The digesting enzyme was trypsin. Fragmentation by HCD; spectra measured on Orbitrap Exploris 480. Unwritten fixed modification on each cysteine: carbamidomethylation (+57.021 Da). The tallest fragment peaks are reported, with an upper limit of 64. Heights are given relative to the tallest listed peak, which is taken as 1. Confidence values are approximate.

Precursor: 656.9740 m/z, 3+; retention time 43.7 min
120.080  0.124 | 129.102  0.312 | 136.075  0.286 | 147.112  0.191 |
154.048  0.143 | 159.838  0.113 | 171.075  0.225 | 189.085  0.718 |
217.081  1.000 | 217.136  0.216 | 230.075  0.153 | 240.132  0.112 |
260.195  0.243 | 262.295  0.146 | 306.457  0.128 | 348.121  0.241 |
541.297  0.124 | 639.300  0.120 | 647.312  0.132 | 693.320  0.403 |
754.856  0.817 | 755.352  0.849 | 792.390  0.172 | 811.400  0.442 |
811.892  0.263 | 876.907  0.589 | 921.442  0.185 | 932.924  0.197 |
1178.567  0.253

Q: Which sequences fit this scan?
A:
1. SEMIGCIEKEVTGCDLK	99%

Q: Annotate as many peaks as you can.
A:
ion	m/z
y(1)-H2O	129.102
y(1)	147.112
a(2)	189.085
b(2)	217.081
y(2)	260.195
b(3)	348.121
y(6)	693.320
y(13)(2+)	754.856
y(13)(2+) M+1	755.352
y(7)	792.390
y(14)(2+)	811.400
y(15)(2+)	876.907
y(16)-NH3(2+)	932.924
y(10)	1178.567

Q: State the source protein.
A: Small ribosomal subunit protein eS1 (rps-3A, P48154), residues 164 to 180.

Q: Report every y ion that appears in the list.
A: y1, y2, y6, y7, y10, y13, y14 and y15.